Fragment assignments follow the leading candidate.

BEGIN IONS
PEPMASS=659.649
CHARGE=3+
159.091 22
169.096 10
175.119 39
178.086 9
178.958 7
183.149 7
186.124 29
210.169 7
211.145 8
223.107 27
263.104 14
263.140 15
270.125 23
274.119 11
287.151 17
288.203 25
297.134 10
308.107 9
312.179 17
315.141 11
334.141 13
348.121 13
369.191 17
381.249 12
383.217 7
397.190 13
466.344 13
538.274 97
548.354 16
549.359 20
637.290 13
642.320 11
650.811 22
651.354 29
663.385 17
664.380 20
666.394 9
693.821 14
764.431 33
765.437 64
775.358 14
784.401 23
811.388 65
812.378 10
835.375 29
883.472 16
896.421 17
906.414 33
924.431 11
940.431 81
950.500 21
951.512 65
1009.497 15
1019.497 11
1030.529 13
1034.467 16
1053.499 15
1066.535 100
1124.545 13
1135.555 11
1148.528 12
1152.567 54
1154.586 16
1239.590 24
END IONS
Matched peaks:
* 175.119 = y1
* 312.179 = y2
* 538.274 = y4
* 651.354 = y5
* 811.388 = y6
* 940.431 = y7
* 1053.499 = y8
* 1124.545 = y9
* 1239.590 = y10
* 693.821 = y11(2+)
* 775.358 = y12(2+)
* 315.141 = b2
* 924.431 = b7
* 397.190 = y6-18(2+)
* 297.134 = b2-18
* 835.375 = b6-18
* 906.414 = b7-18
* 1019.497 = b8-18
* 1148.528 = b9-18
* 287.151 = a2
* 334.141 = internal FDA
* 159.091 = imm W
Putative IDs: {"QWLYFDALEC(+57.02)LPEHR": "99%"}
Modified residues: carbamidomethylation on C10; Monoisotopic mass: 1975.9251 Da; Intensity explained: 41%; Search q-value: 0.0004; Neutral mass: 1975.925 Da

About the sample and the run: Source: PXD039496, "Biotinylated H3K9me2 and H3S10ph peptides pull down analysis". The sample was obtained from Mus musculus. Conditions of this sample: strain: EGFP-SSC cell line; material: spermatogonial stem cell lysate; treatment: H3S10ph peptide bait; time: 48 h differentiation co-culture; extract: biotin-streptavidin peptide pull-down, on-bead digest. Proteolysis was carried out with trypsin. MS instrument: Orbitrap Fusion Lumos. Fragment m/z values are singly charged equivalents where a charge could be assigned, and as recorded otherwise.